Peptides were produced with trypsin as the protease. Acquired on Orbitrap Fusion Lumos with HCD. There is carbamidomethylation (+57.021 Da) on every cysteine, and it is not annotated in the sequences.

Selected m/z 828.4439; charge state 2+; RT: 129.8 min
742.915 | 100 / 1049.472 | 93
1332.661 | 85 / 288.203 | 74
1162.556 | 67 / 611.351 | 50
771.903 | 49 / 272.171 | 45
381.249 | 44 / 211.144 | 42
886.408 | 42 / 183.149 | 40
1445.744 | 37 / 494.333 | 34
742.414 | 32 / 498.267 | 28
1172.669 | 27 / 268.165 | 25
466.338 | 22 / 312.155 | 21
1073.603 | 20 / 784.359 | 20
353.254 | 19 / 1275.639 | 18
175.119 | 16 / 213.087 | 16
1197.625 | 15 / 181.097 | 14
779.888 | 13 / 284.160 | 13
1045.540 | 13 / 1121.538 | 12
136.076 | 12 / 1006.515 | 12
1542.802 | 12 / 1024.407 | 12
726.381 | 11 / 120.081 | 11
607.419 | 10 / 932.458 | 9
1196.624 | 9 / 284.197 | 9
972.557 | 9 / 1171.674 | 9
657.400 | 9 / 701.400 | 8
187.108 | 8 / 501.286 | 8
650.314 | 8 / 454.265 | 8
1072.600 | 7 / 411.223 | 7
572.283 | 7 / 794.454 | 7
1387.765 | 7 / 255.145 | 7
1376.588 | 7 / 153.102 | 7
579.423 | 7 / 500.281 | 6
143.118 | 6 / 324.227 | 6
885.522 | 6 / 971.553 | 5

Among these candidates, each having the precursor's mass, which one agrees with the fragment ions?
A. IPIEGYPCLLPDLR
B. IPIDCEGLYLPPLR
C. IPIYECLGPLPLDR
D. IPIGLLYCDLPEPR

Result: D, IPIGLLYCDLPEPR.

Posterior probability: 0.99
Annotated peaks: y8+ = 1049.47; y11+ = 1332.66; y9+ = 1162.56; y5+ = 611.35; y13++ = 771.90; y2+ = 272.17; b4+ = 381.25; b2+ = 211.14; y7+ = 886.41; a2+ = 183.15; y12+ = 1445.74; b5+ = 494.33; y4+ = 498.27; int. PIG = 268.17; a5+ = 466.34; a4+ = 353.25; y10+ = 1275.64; y1+ = 175.12; b9+ = 1045.54; imm(Y) = 136.08; y13+ = 1542.80; y6+ = 726.38; b6+ = 607.42; int. IGL = 284.20; int. PIGLLY = 657.40; y2-NH3+ = 255.15; a6+ = 579.42; b3+ = 324.23